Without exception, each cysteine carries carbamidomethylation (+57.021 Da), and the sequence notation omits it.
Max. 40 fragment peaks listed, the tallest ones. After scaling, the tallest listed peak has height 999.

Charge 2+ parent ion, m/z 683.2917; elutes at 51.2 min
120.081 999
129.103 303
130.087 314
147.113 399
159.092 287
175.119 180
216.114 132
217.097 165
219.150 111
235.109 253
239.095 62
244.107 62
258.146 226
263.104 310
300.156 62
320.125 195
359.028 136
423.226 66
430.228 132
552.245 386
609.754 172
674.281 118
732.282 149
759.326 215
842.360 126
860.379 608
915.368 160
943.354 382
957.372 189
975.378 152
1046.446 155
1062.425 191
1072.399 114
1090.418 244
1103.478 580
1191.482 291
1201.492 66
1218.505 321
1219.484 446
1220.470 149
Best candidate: FDGWTANEFEK with a sodium ion in place of a proton (+21.982 Da) (unlocalised) (highly likely)
Protein: 2,3,4,5-tetrahydropyridine-2,6-dicarboxylate N-succinyltransferase (dapD, Q576T5)
Location: 97-107
Ions assigned: 120.081 is F immonium | 860.379 is y7 | 1103.478 is y9 | 1219.484 is b10 | 147.113 is y1 | 552.245 is y9²⁺ | 943.354 is b8 | 1218.505 is y10 | 130.087 is y1-NH3 | 263.104 is b2 | 129.103 is y1-H2O | 1191.482 is a10 | 159.092 is W immonium | 235.109 is a2 | 1090.418 is b9 | 258.146 is y2-H2O | 759.326 is y6 | 320.125 is b3 | 1062.425 is a9 | 609.754 is y10²⁺ | 915.368 is a8 | 1046.446 is y8 | 216.114 is internal GW-CO | 842.360 is y7-H2O | 674.281 is prec-H2O²⁺ | 1072.399 is b9-H2O | 1201.492 is y10-NH3 | 423.226 is y3 | 244.107 is internal GW

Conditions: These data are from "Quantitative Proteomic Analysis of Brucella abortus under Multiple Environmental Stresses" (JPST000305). The sample analysed here came from Brucella abortus. The sample: strain: 104-M; material: cells. Protease for the digest: trypsin. Acquired on Q Exactive.